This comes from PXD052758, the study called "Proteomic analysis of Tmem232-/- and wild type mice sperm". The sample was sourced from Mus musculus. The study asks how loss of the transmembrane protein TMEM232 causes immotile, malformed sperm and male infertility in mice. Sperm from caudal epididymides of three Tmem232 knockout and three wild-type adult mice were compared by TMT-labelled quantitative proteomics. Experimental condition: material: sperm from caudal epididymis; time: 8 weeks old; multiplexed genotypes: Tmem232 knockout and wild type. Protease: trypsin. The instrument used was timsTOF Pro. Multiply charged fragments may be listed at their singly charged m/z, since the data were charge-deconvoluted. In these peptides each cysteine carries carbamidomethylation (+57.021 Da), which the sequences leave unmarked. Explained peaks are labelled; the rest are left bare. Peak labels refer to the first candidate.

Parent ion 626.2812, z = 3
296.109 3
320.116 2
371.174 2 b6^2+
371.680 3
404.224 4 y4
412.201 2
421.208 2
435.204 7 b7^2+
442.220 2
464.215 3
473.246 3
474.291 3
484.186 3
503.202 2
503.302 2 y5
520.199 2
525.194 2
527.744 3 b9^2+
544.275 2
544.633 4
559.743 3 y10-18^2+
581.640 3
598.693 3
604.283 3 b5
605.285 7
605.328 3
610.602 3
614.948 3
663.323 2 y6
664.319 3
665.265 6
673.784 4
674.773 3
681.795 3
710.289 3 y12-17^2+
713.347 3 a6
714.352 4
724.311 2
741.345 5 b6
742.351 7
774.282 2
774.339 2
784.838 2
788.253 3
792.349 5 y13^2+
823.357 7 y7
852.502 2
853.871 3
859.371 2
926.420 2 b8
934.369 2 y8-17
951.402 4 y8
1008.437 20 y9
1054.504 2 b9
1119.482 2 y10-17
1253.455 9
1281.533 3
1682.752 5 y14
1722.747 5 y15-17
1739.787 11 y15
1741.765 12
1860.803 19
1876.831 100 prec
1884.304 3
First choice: HGVFYHQGQCCVAASR
Match confidence: confident
Other possibilities: none found
Mods: only the fixed ones
Chemical formula: C79H117N27O23S2
Mass error: -2.1 ppm
Share of listed intensity explained: 57%
Bond coverage: 11 of 15
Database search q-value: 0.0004
Species: Mus musculus
Residues whose order the peaks leave open: F4-Y5, A13-R16